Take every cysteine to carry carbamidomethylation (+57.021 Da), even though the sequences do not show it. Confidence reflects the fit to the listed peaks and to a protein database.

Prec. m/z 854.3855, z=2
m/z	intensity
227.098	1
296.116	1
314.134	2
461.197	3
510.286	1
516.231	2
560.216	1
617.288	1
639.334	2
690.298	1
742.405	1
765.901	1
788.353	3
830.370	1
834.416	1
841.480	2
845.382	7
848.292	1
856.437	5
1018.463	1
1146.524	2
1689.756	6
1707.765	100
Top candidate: PESFTQTYDEYISK 90%
Modifications: none
Elemental formula: C77H110N16O28
Calculated mass: 1706.7675 Da
Error: -6.5 ppm
Matched intensity: 83%
Bonds covered: 7 of 13
Measured neutral mass: 1706.756 Da
What each peak is: 510.286 y4, 639.334 y5, 1018.463 y8, 1146.524 y9, 227.098 b2, 314.134 b3, 461.197 b4, 690.298 b6, 296.116 b3-H2O, 845.382 prec-H2O++, 1707.765 prec

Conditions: Protease: trypsin.